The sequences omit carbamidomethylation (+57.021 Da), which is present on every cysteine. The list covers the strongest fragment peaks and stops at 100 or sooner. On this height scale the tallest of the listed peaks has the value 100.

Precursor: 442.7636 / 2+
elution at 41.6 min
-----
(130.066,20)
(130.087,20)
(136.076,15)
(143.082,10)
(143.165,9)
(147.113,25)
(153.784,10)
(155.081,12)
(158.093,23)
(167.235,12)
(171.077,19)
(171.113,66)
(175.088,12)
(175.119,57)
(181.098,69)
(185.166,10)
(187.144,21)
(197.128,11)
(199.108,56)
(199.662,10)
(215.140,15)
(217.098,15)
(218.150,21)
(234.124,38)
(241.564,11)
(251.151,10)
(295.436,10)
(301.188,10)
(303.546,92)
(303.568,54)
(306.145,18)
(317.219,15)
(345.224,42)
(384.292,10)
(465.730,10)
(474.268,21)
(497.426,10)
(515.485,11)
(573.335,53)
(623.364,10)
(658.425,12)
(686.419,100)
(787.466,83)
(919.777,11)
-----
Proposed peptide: PTLVEIGR [very high, 99%]
Modifications: none
Elemental formula: C39H69N11O12
Theoretical neutral mass: 883.5127 Da
Mass error: -0.1 ppm
Explained intensity: 53%
Cleavages seen: 6 of 7
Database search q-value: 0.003
Protein match: Albumin (ALB, P35747)
Protein positions: 444-451
Taxon: Equus caballus
Measured neutral mass: 883.513 Da
Specificity: one end was not made by the enzyme
Peak annotations:
158.093 y1-NH3
171.113 a2
175.119 y1
181.098 b2-H2O
187.144 internal TL-CO
197.128 internal TL-H2O
199.108 b2
215.140 internal TL
345.224 y3
474.268 y4
573.335 y5
686.419 y6
787.466 y7

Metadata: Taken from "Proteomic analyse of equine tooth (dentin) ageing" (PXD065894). The material is from Equus caballus. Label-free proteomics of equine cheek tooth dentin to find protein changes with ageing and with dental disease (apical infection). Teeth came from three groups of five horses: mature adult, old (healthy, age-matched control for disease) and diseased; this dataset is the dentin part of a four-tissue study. Sample conditions: material: dentin. The protein sample was treated with trypsin for digestion. These spectra were measured on Q Exactive HF.